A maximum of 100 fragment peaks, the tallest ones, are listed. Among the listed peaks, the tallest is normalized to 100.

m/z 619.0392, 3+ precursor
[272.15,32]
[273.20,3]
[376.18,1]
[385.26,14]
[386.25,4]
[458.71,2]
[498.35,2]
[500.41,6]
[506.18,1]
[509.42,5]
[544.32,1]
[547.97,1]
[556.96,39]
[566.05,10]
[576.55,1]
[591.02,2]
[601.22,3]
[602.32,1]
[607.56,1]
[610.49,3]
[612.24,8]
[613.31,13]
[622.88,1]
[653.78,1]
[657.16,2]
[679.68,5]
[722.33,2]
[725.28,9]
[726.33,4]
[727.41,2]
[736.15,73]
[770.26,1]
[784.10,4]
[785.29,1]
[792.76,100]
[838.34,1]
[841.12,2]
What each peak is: [(272.15, "y2"), (385.26, "y3"), (612.24, "y5"), (725.28, "y6"), (509.42, "b7^2+"), (566.05, "b8^2+"), (736.15, "b11^2+"), (792.76, "b12^2+"), (591.02, "y10-H2O^2+"), (500.41, "b7-H2O^2+"), (556.96, "b8-H2O^2+"), (386.25, "y3 isotope"), (726.33, "y6 isotope")]
Ranked matches: {"(tmt)-NSLIQMTILNLLPR": "99%"}
Modifications: a TMT 6/10/11-plex tag on the N-terminus; Molecular formula: C80[13C]4H148N21[15N]O22S; Error: -0.3 ppm; Backbone bonds with an ion: 5 of 13; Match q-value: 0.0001; Protein match: Serine/threonine-protein kinase mTOR (Mtor, Q9JLN9); Residues: 385-398; Measured neutral mass: 1854.096 Da; Order not shown by the fragments: N1-T7, N10-L11, P13-R14

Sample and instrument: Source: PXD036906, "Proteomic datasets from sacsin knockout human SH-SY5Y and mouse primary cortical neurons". The sample was prepared from Mus musculus. Digestion enzyme: trypsin. These are CID spectra. Fragments were measured at unit resolution, so match them within 0.5 m/z.